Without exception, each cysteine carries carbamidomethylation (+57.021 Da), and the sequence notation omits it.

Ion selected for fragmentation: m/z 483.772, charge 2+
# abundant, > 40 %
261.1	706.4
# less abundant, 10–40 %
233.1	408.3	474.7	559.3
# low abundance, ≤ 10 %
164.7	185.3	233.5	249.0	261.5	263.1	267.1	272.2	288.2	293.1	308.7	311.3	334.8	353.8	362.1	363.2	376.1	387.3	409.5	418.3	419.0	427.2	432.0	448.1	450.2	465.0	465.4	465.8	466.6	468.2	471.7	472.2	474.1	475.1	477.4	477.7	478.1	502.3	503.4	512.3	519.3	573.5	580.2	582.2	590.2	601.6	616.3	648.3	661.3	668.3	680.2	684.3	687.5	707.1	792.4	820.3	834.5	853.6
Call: LFFGDVLR
Confidence in the match: 99%
Alternatives: n/a
Formula: C47H71N11O11; Calculated mass: 965.5335 Da; Explained intensity: 68%; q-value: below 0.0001; Protein match: Non-specific serine/threonine protein kinase (AB1Y20_009107, A0AB34K2W4); Protein positions: 548-555; Species: Prymnesium parvum; Measured neutral mass: 965.529 Da
Peak labels: 288.2 is y2, 387.3 is y3, 559.3 is y5, 706.4 is y6, 353.8 is y6^2, 853.6 is y7, 427.2 is y7^2, 261.1 is b2, 408.3 is b3, 465.4 is b4, 580.2 is b5, 792.4 is b7, 233.1 is a2, 474.7 is p-H2O^2

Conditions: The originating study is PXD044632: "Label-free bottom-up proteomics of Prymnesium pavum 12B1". Origin (species): Prymnesium parvum. Recorded for this sample: strain: 12B1; material: lyophilized cell pellet; extract: tryptic peptides (urea/SDS lysate). The proteins underwent trypsin digestion. The spectra come from Orbitrap Fusion, and fragmentation was by CID. Low-resolution MS/MS; allow 0.5 m/z on fragment masses.